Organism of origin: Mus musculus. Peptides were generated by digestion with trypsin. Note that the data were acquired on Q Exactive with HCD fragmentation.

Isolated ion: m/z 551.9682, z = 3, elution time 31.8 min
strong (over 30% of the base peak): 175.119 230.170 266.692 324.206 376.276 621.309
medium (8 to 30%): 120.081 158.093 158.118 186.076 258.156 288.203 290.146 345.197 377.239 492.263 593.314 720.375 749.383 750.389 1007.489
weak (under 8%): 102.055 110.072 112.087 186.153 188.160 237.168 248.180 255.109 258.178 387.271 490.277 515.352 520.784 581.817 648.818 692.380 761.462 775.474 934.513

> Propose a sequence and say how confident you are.
1. (tmt)-FDEVTADDRK(tmt) - confident

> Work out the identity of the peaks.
[(102.055, "imm(E)"), (112.087, "imm(R-17)"), (120.081, "imm(F)"), (230.170, "intact tag"), (258.178, "y2-17^2"), (266.692, "y2^2"), (324.206, "y3^2"), (345.197, "y7^3"), (376.276, "y1"), (377.239, "b1"), (492.263, "b2"), (515.352, "y2-17"), (581.817, "y8^2"), (593.314, "a3"), (621.309, "b3"), (692.380, "a4"), (720.375, "b4"), (934.513, "y6"), (1007.489, "b7")]